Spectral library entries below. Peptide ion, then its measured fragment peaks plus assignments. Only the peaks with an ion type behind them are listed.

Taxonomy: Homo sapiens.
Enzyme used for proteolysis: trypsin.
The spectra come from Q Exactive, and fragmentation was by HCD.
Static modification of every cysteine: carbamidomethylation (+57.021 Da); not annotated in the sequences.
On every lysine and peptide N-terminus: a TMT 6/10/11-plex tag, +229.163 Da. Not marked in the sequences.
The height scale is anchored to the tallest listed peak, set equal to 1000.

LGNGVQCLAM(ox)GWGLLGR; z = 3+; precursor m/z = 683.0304
133.043:153 = imm. C(cam) / 158.093:79 = y1-NH3 / 159.092:98 = imm. W / 175.119:151 = y1 / 215.114:70 = y2-NH3 / 219.080:35 = internal-AM(ox) / 230.170:210 = intact tag / 232.141:208 = y2
244.108:59 = internal-GW / 289.096:50 = internal-QC / 301.130:77 = internal-GWG / 315.259:57 = a1 / 328.199:66 = y3-NH3 / 343.255:152 = b1 / 345.159:36 = internal-CLA / 345.225:144 = y3
400.276:101 = b2 / 414.214:38 = internal-GWGL / 458.308:82 = y4 / 486.322:60 = a3 / 514.319:229 = b3 / 515.330:392 = y5 / 543.346:112 = a4 / 571.341:1000 = b4
642.414:418 = a5 / 653.385:37 = b5-NH3 / 670.409:790 = b5 / 701.410:108 = y6 / 758.432:437 = y7 / 770.474:72 = a6 / 798.468:434 = b6 / 841.469:336 = y8-CH4SO
905.470:81 = y8 / 912.506:513 = y9-CH4SO / 930.502:107 = a7 / 958.498:221 = b7 / 976.508:87 = y9 / 1025.590:149 = y10-CH4SO / 1071.584:67 = b8 / 1142.624:58 = b9
1185.621:132 = y11-CH4SO
Confidence in the match: 0.99

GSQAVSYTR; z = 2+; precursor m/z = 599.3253
136.076:371 = imm. Y / 158.092:378 = y1-NH3 / 175.119:919 = y1 / 216.098:50 = internal-SQ / 230.171:606 = intact tag / 259.141:294 = y2-NH3 / 287.192:246 = b1 / 346.230:106 = a2
374.225:58 = b2 / 422.206:64 = y3-NH3 / 439.232:74 = y3 / 474.288:105 = a3 / 502.281:511 = b3 / 509.237:67 = y4-NH3 / 526.262:97 = y4 / 545.327:214 = a4
573.320:1000 = b4 / 590.325:99 = parent-H2O 2+ / 644.395:233 = a5 / 672.386:594 = b5 / 696.370:89 = y6 / 731.426:60 = a6 / 741.413:242 = b6-H2O / 759.419:516 = b6
824.428:79 = y7 / 894.489:72 = a7 / 911.467:65 = y8 / 922.491:71 = b7
Confidence in the match: 0.99